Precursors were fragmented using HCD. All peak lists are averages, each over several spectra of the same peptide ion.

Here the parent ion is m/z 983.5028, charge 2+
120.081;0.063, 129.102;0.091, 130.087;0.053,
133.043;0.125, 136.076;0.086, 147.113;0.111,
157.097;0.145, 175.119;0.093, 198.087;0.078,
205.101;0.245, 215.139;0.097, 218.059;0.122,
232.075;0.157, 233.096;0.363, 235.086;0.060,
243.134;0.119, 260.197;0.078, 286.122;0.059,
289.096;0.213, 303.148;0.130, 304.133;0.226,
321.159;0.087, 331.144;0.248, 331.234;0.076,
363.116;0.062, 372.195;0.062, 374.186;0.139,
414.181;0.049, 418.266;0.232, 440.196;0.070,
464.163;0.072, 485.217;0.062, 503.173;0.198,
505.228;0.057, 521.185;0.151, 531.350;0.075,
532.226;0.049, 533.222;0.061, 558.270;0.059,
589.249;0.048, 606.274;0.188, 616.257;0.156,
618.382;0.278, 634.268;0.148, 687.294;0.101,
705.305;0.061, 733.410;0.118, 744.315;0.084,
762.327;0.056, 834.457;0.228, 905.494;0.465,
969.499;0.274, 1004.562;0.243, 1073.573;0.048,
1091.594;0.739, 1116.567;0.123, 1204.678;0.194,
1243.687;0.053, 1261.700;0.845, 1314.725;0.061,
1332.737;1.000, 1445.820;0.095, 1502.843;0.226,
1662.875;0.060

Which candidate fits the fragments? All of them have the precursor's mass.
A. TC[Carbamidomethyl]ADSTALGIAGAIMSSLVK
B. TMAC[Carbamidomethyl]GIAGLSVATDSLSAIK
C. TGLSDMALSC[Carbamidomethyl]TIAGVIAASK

Final answer: B, TMAC[Carbamidomethyl]GIAGLSVATDSLSAIK.

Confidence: 99%
Peak identities:
147.113	y1+
260.197	y2+
331.234	y3+
418.266	y4+
531.350	y5+
618.382	y6+
733.410	y7+
834.457	y8+
905.494	y9+
1004.562	y10+
1091.594	y11+
1204.678	y12+
1261.700	y13+
1332.737	y14+
1445.820	y15+
1502.843	y16+
1662.875	y17+
233.096	b2+
304.133	b3+
464.163	b4+
521.185	b5+
634.268	b6+
705.305	b7+
762.327	b8+
129.102	y1-H2O+
130.087	y1-NH3+
1243.687	y13-H2O+
1314.725	y14-H2O+
286.122	b3-H2O+
503.173	b5-H2O+
616.257	b6-H2O+
687.294	b7-H2O+
744.315	b8-H2O+
205.101	a2+
606.274	a6+
218.059	C[Carbamidomethyl]G internal
232.075	AC[Carbamidomethyl] internal
289.096	AC[Carbamidomethyl]G internal
331.144	C[Carbamidomethyl]GI internal
363.116	MAC[Carbamidomethyl] internal
133.043	imm C(cam)